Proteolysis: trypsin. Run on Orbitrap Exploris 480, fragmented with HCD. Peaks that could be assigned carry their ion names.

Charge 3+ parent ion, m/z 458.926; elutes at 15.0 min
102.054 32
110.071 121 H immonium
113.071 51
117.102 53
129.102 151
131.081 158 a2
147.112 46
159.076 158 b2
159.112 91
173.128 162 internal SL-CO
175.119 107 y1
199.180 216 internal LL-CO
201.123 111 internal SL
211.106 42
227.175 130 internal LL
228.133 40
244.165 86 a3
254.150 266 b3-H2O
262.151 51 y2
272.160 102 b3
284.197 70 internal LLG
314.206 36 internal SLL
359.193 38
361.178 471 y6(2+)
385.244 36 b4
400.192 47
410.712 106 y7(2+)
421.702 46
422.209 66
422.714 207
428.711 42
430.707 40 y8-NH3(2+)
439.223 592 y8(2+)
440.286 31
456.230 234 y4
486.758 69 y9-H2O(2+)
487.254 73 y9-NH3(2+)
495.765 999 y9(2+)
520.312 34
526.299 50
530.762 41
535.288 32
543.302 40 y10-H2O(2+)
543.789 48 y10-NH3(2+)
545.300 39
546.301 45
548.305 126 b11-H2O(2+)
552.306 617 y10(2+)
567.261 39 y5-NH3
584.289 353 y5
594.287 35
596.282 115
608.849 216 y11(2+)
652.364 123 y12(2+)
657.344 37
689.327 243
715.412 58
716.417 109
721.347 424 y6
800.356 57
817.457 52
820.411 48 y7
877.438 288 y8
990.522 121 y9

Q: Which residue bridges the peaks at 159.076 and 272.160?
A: Delta = 113.084; match: leucine or isoleucine (L/I) (residue mass 113.084).

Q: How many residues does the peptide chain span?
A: 13 residues.

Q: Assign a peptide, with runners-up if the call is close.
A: ASLLLGVHQGHSR (confidence 0.99)

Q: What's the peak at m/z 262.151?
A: You are looking at y2 at m/z 262.151, which corresponds to the last 2 residues (SR), charge 1+.